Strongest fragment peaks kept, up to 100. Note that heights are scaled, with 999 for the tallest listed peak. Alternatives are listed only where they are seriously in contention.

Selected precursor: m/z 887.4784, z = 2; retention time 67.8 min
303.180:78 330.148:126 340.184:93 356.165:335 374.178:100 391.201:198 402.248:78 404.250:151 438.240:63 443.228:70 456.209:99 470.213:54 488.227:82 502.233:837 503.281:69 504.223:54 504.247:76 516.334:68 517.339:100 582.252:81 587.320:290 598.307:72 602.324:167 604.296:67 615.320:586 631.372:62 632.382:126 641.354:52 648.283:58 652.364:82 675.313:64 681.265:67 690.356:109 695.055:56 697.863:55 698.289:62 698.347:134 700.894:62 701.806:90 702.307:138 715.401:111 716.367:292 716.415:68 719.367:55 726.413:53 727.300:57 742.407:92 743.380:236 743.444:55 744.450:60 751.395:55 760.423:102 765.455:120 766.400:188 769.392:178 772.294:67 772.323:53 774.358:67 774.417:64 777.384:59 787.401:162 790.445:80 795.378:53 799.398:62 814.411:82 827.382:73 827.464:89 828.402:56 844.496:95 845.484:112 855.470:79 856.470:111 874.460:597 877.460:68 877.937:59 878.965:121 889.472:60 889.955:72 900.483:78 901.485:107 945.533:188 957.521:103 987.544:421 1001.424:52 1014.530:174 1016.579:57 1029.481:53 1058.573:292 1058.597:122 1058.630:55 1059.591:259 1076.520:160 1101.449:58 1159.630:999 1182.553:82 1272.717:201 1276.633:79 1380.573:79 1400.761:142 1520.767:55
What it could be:
- (+27.99)-LTMQITALNENLGTVK (probable, 85%)
Modifications: formylation on the N-terminus
Molecular formula: C76H132N20O26S
Intensity explained: 53%
From protein: Early endosome antigen 1 (EEA1, Q15075)
Position in protein: 1239-1254
Observed mass: 1772.942 Da
Residues the ladder does not order: L1-T2, G13-K16
Fragment annotation: [(404.250, "y4"), (517.339, "y5"), (631.372, "y6"), (760.423, "y7"), (874.460, "y8"), (987.544, "y9"), (1058.573, "y10"), (1159.630, "y11"), (1272.717, "y12"), (1400.761, "y13"), (700.894, "y13 2+"), (766.400, "y14 2+"), (374.178, "b3"), (502.233, "b4"), (615.320, "b5"), (716.367, "b6"), (787.401, "b7"), (900.483, "b8"), (1014.530, "b9"), (742.407, "y7-H2O"), (743.380, "y7-NH3"), (356.165, "b3-H2O"), (698.347, "b6-H2O"), (769.392, "b7-H2O"), (587.320, "a5"), (878.965, "prec-NH3 2+")]

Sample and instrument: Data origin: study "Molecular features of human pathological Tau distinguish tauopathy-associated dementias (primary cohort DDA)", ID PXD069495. The sample was taken from Homo sapiens. Recorded for this sample: material: cerebral cortex; clinical group: chronic traumatic encephalopathy; extract: sarkosyl-insoluble fraction. Digest: trypsin. Spectra from timsTOF Pro.